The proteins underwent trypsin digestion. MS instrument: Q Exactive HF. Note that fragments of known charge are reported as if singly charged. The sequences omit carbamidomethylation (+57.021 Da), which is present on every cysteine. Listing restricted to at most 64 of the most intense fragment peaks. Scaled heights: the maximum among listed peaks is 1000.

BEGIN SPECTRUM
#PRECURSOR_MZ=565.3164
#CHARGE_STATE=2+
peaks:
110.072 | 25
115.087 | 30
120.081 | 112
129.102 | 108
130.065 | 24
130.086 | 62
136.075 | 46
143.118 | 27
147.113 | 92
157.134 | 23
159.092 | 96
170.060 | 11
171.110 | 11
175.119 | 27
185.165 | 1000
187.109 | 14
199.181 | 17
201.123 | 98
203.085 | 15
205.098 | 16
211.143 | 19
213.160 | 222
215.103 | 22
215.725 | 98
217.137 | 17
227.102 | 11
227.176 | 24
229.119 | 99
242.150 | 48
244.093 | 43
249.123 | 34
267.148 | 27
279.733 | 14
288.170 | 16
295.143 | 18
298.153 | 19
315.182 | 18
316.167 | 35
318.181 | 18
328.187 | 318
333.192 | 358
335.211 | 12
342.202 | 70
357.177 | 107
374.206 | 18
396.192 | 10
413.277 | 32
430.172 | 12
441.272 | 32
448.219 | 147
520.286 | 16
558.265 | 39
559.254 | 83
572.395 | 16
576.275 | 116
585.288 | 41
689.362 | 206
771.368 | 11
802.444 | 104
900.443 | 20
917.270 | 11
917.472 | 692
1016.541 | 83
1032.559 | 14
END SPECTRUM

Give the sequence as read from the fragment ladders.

Precursor (2+) at m/z 565.3164: neutral mass 1128.618 Da.

The y ions, taken from the C-terminus, build up from water plus a proton (19.018):
y1 147.113: +128.095 = K
y2 333.192: +186.079 = W
y3 448.219: +115.027 = D
y4 576.275: +128.056 = Q
y5 689.362: +113.087 = L/I
y6 802.444: +113.082 = L/I
y7 917.472: +115.028 = D
y8 1016.541: +99.069 = V
Remaining mass between the last y ion and MH+: 113.08 = L/I

In the b series, reading runs from the N-terminus and begins at a proton (1.007):
b2 213.160: +212.153 = a mass that would fit L/I + V
b3 328.187: +115.027 = D
b4 441.272: +113.085 = L/I

The spectrum matches LVDIIQDWK, whose calculated mass is 1128.618 Da. The masses do not tell L from I, so that choice is not read from the ladders.

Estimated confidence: very strong, 99%
Assignments: y1-H2O (129.102) | y1-NH3 (130.086) | y1 (147.113) | imm. W (159.092) | a2 (185.165) | int(VD-CO) (187.109) | int(II-CO) (199.181) | int(DI-CO) (201.123) | b2 (213.160) | int(VD) (215.103) | int(II) (227.176) | int(DI) (229.119) | int(IQ) (242.150) | int(QD) (244.093) | y2-H2O (315.182) | y2-NH3 (316.167) | b3 (328.187) | y2 (333.192) | int(DII) (342.202) | int(IQD) (357.177) | a4 (413.277) | int(QDW) (430.172) | b4 (441.272) | y3 (448.219) | y4-H2O (558.265) | y4-NH3 (559.254) | y4 (576.275) | y5 (689.362) | y6 (802.444) | y7-NH3 (900.443) | y7 (917.472) | y8 (1016.541)